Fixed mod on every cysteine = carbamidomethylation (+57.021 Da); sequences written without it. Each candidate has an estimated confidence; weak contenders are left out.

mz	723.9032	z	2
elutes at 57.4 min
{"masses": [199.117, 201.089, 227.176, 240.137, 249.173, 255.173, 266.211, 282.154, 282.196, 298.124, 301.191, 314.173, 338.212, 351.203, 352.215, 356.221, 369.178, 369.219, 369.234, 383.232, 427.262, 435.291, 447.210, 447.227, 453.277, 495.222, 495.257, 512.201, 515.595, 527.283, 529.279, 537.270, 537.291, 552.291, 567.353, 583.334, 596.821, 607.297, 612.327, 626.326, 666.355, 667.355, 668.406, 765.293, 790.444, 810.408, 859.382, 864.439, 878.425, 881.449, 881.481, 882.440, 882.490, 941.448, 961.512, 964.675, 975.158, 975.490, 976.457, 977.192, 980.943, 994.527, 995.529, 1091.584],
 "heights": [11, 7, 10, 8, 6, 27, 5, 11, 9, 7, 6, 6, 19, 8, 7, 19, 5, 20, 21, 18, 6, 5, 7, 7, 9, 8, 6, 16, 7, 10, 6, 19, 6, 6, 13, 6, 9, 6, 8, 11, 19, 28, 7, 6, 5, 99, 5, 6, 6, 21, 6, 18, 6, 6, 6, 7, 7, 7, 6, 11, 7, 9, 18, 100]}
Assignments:
- 227.18: a2
- 255.17: b2
- 338.21: b3-H2O
- 356.22: b3
- 369.22: y3
- 453.28: b4
- 537.29: y11-H2O++
- 596.82: y12++
- 666.36: y6
- 810.41: y8
- 881.45: y9
- 994.53: y10
- 1091.58: y11
Leading candidate: [Formyl]-LITPLASGPAEPPR (0.80); another sequence or form (0.20)

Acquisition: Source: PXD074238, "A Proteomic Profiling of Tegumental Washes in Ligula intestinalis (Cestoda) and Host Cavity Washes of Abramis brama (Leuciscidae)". Sample details: extract: PBS wash with protease inhibitors. Proteins were digested with trypsin. Recorded on timsTOF Pro.